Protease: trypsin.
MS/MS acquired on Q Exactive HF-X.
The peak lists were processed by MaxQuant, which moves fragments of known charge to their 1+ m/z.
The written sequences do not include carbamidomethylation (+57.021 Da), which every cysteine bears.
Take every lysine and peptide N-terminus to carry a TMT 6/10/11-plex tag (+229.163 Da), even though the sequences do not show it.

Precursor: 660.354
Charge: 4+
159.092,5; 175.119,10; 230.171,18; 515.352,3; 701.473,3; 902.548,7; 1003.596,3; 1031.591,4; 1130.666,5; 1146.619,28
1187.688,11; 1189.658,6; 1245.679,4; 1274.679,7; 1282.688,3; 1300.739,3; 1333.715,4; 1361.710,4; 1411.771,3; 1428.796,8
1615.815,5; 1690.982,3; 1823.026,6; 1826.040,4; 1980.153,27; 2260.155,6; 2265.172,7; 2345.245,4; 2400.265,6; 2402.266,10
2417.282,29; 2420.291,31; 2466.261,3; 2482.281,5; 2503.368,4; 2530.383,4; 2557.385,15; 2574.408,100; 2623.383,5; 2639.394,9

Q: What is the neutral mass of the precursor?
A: The expression (m/z − 1.00728) × 4 evaluates to 2637.387 Da.

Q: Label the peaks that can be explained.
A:
175.119 → y1
1130.666 → y7
701.473 → b2
902.548 → b4
1031.591 → b5
1146.619 → b6
1274.679 → b7
1361.710 → b8
515.352 → y2-NH3
1300.739 → y9-CH4SO
1428.796 → y10-CH4SO
1615.815 → b11-CH4SO
1003.596 → a5
1333.715 → a8
159.092 → immonium W
230.171 → intact tag

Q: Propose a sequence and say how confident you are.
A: NKSNEDQSM[Oxidation]GNWQIKR, probability 99%